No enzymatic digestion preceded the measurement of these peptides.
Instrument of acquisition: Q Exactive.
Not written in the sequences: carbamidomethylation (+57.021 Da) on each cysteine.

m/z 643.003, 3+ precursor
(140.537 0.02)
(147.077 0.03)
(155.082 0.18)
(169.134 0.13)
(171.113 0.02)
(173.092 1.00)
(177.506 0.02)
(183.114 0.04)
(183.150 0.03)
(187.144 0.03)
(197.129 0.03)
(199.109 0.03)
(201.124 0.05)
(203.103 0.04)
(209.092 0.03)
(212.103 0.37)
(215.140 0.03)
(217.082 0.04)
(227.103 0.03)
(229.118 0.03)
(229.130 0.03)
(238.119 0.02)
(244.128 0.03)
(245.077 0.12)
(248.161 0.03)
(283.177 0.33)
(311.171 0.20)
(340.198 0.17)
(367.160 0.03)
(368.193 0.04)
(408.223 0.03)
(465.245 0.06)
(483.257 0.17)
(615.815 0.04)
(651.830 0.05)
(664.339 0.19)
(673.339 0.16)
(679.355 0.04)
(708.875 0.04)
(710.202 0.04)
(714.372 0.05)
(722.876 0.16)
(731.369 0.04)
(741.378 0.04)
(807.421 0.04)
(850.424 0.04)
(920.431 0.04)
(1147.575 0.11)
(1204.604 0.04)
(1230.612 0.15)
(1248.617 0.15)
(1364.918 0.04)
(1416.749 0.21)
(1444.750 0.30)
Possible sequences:
1. DEAKERASFITPVPGGVGP	90%
Modified residues: none
Elemental formula: C85H135N23O28
Calculated monoisotopic mass: 1925.9847 Da
Intensity explained: 72%
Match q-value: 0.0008
Species: Mus musculus
Measured neutral mass: 1925.987 Da
Order not shown by the fragments: D1-E2, A3-I10, P14-V17, G18-P19
Peak annotations: 155.082: y2-H2O+, 169.134: PV-CO internal, 171.113: TP-CO internal, 173.092: y2+, 187.144: IT-CO internal, 197.129: PV internal, 199.109: TP internal, 212.103: PGG internal, 215.140: IT internal, 217.082: a2+, 245.077: b2+, 311.171: y4-H2O+, 368.193: PGGVG internal, 408.223: PVPGG internal, 483.257: y6+, 615.815: b11-H2O++, 664.339: b12-H2O++, 673.339: b12++, 722.876: b13++, 1147.575: b10+, 1230.612: b11-H2O+, 1248.617: b11+, 1416.749: a13+, 1444.750: b13+